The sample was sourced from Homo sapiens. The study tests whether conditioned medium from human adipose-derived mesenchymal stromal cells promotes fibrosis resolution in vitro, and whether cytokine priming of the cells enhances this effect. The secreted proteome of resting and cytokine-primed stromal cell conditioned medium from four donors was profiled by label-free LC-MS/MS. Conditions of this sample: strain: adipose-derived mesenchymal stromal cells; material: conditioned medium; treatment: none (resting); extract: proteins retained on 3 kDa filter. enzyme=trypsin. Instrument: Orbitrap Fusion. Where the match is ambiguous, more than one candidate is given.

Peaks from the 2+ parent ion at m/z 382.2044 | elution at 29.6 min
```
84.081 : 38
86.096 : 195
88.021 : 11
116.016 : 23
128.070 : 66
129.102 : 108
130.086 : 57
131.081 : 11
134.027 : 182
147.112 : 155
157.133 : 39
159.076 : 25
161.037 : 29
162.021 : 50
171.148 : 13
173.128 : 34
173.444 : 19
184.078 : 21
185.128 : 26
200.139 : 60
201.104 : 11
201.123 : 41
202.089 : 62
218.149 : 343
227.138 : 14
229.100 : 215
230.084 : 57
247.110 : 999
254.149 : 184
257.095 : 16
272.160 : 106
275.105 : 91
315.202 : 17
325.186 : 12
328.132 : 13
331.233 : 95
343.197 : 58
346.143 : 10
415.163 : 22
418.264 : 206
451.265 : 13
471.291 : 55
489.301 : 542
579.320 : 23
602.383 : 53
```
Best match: C(cm)LASIAK 0.99
Modified residues: carboxymethylation on C1; Formula: C32H58N8O11S; Theoretical neutral mass: 762.3946 Da; Intensity explained: 84%; Bonds covered: 6 of 6; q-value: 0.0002; Protein match: Serotransferrin (TF, Q29443); Position in protein: 663-669; Measured neutral mass: 762.394 Da
Annotation:
84.081 K-NH3 immonium
86.096 L/I immonium
129.102 y1-H2O
130.086 y1-NH3
131.081 int(AS-CO)
134.027 a1
147.112 y1
157.133 int(LA-CO)
159.076 int(AS)
185.128 int(LA)
200.139 y2-H2O
201.123 y2-NH3
218.149 y2
247.110 a2
254.149 int(LAS-H2O)
257.095 b2-H2O
272.160 int(LAS)
275.105 b2
328.132 b3-H2O
331.233 y3
343.197 int(ASIA)
346.143 b3
415.163 b4-H2O
418.264 y4
471.291 y5-H2O
489.301 y5
602.383 y6